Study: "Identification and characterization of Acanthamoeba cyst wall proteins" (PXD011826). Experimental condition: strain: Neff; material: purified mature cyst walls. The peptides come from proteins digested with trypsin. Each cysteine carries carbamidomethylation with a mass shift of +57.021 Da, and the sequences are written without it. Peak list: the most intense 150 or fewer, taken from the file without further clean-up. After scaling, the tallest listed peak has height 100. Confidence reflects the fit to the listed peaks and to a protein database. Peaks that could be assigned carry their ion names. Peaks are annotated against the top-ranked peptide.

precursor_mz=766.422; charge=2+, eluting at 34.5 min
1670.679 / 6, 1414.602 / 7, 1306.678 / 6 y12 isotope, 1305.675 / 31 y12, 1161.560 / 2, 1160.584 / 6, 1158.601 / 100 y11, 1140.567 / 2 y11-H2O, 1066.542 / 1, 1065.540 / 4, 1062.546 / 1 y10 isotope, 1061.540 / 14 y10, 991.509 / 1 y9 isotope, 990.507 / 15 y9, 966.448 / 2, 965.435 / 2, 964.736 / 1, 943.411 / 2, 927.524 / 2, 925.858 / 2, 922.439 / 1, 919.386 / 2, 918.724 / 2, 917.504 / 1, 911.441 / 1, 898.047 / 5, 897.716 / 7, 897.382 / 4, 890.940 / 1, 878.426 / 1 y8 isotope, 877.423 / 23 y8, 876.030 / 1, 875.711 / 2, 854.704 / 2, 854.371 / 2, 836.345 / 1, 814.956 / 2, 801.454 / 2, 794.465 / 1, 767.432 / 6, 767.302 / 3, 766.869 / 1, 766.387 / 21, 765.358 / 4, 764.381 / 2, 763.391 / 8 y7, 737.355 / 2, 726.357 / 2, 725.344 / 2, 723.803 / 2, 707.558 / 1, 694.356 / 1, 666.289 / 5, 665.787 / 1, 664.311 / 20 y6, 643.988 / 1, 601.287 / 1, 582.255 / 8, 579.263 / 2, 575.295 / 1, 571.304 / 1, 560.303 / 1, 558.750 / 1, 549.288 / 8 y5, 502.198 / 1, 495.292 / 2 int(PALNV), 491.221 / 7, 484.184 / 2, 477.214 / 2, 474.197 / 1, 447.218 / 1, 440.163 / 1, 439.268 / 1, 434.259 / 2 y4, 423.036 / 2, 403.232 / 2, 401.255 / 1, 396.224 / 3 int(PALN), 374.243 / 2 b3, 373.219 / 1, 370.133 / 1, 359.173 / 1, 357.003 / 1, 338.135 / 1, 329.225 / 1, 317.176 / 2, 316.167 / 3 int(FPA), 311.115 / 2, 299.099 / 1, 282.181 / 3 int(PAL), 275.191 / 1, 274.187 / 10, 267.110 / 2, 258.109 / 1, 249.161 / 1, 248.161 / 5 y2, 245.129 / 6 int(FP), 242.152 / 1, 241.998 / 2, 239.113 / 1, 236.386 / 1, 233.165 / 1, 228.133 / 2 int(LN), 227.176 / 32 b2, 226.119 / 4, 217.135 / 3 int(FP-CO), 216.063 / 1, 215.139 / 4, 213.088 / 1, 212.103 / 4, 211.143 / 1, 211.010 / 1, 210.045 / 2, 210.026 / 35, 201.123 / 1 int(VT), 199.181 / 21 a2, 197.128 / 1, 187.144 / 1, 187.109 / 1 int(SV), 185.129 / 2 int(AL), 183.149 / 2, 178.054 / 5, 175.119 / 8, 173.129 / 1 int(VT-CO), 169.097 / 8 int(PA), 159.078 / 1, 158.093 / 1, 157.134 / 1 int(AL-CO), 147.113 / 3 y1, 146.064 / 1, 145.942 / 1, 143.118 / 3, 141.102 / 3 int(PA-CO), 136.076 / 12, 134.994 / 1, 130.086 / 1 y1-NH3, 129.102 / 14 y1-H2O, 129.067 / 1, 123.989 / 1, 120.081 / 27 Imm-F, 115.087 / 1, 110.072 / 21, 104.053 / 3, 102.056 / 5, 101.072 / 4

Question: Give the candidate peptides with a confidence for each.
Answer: LLFPALNVN[Deamidated]DSVTK (high)

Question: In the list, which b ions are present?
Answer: b2 and b3.

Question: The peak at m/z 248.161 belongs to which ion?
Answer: m/z 248.161 is labelled y2, which refers to the last 2 residues (TK), charge 1+.

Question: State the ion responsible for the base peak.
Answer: The ion observed at m/z 1158.601 is y11. It represents the last 11 residues (PALNVNDSVTK), charge 1+.